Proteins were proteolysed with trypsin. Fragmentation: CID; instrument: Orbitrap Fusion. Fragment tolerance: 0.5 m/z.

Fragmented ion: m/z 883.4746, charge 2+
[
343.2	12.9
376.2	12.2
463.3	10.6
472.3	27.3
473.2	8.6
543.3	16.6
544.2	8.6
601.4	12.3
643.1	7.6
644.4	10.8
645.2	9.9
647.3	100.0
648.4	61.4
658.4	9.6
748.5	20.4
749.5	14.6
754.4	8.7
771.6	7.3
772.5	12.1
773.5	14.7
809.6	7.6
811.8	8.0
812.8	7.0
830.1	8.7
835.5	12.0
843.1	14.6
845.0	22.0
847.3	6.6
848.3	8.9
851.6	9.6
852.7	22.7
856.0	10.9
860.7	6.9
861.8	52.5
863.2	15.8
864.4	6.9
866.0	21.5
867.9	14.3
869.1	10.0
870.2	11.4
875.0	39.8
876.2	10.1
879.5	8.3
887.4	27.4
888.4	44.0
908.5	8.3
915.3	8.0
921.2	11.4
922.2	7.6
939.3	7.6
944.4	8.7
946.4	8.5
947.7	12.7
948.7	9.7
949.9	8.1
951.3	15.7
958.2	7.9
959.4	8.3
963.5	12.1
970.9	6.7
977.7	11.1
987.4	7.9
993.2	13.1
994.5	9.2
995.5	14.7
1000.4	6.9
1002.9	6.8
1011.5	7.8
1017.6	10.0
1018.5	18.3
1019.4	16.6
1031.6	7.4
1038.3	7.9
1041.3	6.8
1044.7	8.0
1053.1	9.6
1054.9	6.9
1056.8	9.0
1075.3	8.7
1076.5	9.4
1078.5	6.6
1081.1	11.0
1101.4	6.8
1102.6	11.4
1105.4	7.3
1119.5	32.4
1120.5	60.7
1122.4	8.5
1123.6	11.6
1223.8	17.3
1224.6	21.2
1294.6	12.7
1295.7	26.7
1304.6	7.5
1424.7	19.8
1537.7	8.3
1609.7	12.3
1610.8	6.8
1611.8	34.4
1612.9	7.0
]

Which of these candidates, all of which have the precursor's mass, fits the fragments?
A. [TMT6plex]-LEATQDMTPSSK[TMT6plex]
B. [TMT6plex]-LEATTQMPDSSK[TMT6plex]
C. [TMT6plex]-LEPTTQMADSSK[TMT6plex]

A - [TMT6plex]-LEATQDMTPSSK[TMT6plex].

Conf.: 0.99
Peak assignments:
376.2 y1+
463.3 y2+
647.3 y4+
748.5 y5+
879.5 y6+
994.5 y7+
1294.6 y10+
343.2 b1+
472.3 b2+
543.3 b3+
644.4 b4+
772.5 b5+
887.4 b6+
1018.5 b7+
1119.5 b8+
754.4 b5-H2O+
1000.4 b7-H2O+
1101.4 b8-H2O+
473.2 b2+ 13C